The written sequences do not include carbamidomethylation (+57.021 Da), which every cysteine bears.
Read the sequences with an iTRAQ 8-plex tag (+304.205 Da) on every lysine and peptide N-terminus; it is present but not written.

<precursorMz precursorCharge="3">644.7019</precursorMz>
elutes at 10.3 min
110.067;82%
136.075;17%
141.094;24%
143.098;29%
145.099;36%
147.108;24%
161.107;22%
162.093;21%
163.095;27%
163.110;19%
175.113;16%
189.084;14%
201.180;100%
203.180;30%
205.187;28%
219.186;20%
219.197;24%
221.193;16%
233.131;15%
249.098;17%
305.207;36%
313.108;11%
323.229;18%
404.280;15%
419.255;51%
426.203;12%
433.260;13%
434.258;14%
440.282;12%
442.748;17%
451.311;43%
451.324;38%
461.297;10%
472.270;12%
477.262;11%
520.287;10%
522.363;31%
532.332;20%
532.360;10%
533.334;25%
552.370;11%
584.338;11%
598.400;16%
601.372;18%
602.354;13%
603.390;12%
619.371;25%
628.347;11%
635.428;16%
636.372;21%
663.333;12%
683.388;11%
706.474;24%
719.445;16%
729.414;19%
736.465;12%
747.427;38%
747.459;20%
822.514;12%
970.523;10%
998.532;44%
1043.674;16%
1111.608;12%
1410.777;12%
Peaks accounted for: 419.255 b1+, 998.532 b6+, 451.324 y1+, 747.427 b4+, 522.363 y2+, 619.371 b3+, 706.474 y4+, 532.332 b2+, 729.414 b4-H2O+, 601.372 b3-H2O+, 442.748 b5++, 635.428 y3+, 602.354 b3-NH3+, 1410.777 b10+, 1111.608 b7+
Shortlist:
1. NLSQHNLN[Deamidated]ALAK	50%
2. NLSQHNLNALAK picked at isotope +1	50%
Either deamidation, or the instrument picked a heavier isotope.
Observed mass: 1931.084 Da

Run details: Sample: Arachis hypogaea. Enzyme used for proteolysis: trypsin. Data were collected on TripleTOF 5600.